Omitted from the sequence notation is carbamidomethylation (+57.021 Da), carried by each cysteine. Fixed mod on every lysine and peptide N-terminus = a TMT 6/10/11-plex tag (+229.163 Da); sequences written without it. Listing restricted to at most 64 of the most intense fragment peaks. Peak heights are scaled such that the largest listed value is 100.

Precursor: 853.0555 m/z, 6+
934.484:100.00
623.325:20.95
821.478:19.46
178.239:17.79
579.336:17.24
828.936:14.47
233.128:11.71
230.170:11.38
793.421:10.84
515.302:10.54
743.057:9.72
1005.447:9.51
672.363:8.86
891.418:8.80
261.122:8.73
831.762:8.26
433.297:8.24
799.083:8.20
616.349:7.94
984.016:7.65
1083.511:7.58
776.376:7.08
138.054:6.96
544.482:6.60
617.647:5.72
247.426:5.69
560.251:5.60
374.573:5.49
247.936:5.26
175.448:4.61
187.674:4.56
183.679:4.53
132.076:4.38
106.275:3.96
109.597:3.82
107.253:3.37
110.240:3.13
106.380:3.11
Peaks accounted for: y2 (433.297), y6(2+) (579.336), y8(2+) (672.363), y10(2+) (793.421), y11(2+) (828.936), y13(2+) (934.484), y13(3+) (623.325), y14(2+) (984.016), y16(3+) (743.057), b3 (515.302), b4 (616.349), b5 (776.376), b7 (1005.447), PY-CO internal (233.128), PY internal (261.122), intact tag (230.170)
Call: IGDTCDNNQDIDEDGHQNNLDNCPYVPNANQADHDKDGK - strong
Modified residues: only the fixed ones
Monoisotopic mass: 5112.3055 Da
Matched intensity: 64%
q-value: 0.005
Protein: Thrombospondin 1 (THBS1, A0ABI7YQD1)
Protein positions: 852-890
Protein's organism: Felis catus
Precursor neutral mass: 5112.289 Da
Order taken from the database: I1-D3, D6-N7, N8-C23, P24-Y25, P27-N28, N30-Q31, A32-D33, H34-D37, G38-K39

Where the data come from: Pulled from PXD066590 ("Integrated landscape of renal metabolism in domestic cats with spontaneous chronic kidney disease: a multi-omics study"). Species sampled: Felis catus. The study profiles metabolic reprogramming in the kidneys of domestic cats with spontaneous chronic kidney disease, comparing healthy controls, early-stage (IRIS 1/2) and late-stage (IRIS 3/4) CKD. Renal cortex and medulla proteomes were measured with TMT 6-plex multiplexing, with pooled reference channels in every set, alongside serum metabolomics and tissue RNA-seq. The sample: material: kidney cortex. Protease used: trypsin. These spectra were measured on Orbitrap Fusion Lumos.